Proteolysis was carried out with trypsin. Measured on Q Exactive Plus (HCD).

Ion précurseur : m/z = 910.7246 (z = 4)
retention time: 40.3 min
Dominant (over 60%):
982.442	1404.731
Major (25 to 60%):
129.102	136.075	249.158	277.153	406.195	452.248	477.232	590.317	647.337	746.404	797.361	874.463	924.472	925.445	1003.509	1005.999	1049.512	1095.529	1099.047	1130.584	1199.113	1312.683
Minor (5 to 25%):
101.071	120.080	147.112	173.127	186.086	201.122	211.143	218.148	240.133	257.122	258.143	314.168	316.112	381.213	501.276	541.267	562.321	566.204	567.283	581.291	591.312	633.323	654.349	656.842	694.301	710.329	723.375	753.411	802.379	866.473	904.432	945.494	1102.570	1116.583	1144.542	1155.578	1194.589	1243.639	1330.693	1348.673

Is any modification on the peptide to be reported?
The answer is no.

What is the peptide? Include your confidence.
YLEALGVQAGQLSIVSYGEEKPLVLGQSEEAYAK, probability 99%

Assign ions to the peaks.
* 101.071 = imm(Q)
* 129.102 = y1-H2O
* 136.075 = imm(Y)
* 147.112 = y1
* 186.086 = int(GQ)
* 201.122 = y2-NH3
* 211.143 = int(PL)
* 218.148 = y2
* 240.133 = int(EK-H2O)
* 249.158 = a2
* 257.122 = int(QAG)
* 258.143 = int(EK)
* 277.153 = b2
* 314.168 = int(LEA)
* 316.112 = int(GEE)
* 381.213 = y3
* 406.195 = b3
* 452.248 = y4
* 477.232 = b4
* 562.321 = a5
* 581.291 = y5
* 590.317 = b5
* 647.337 = b6
* 654.349 = y12²⁺
* 710.329 = y6
* 746.404 = b7
* 797.361 = y7
* 874.463 = b8
* 924.472 = y17²⁺
* 945.494 = b9
* 982.442 = y9
* 1005.999 = y18²⁺
* 1049.512 = y19²⁺
* 1095.529 = y10
* 1099.047 = y20²⁺
* 1130.584 = b11
* 1155.578 = y21²⁺
* 1194.589 = y11
* 1199.113 = y22²⁺
* 1312.683 = b13-H2O
* 1330.693 = b13
* 1404.731 = y13